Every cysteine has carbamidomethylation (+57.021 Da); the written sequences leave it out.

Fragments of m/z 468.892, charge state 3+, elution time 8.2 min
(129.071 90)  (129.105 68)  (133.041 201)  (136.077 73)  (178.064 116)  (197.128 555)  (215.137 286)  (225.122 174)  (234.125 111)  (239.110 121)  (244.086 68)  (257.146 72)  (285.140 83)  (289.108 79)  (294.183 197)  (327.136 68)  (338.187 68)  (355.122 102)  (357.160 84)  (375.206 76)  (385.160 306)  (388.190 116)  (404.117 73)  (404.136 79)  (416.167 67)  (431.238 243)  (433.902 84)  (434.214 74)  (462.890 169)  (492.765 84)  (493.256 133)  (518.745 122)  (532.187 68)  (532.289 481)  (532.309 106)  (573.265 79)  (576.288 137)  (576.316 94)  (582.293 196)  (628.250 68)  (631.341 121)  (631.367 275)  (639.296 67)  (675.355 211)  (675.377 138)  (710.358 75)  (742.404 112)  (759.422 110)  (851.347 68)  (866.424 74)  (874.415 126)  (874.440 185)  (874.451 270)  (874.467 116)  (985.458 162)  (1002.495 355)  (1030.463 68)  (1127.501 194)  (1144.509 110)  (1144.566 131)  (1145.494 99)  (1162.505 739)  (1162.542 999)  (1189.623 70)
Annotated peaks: y2 +FK = 294.183, y3 +H = 431.238, y4 +T = 532.289, y5 +V = 631.367, y6 +Q = 759.422, y7 +D = 874.440, y8 +Q = 1002.495, y9 +C = 1162.542, y6-NH3 = 742.404, y8-NH3 = 985.458, y9-H2O = 1144.509, y9-NH3 = 1145.494, y9-NH3^2 = 573.265, b2-H2O = 225.122, b3-H2O = 385.160, b5-H2O = 628.250, a2 = 215.137, parent-H2O^3 = 462.890, int(VTH) = 338.187, int(CQDQ) = 532.187
Leading candidate: EICQDQVTHFK
Chance of being right: 99%
Modified residues: only the fixed ones; Chemical formula: C60H93N17O20S; Calculated mass: 1403.6503 Da; Bond coverage: 8 of 10; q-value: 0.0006; Source protein: Cytochrome b-c1 complex subunit 6 (A0A0K0EI09); Location: 16-26; Taxon: Strongyloides stercoralis; Measured neutral mass: 1403.654 Da; Residues whose order the peaks leave open: E1-I2, F10-K11

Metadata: The sample originates from Strongyloides stercoralis. The sample: material: infective third-stage larvae (iL3); time: 3 days agar plate culture; extract: RapiGest SF in TEAB lysate, tryptic digest. Protein digestion was performed with trypsin. Spectra from TripleTOF 5600.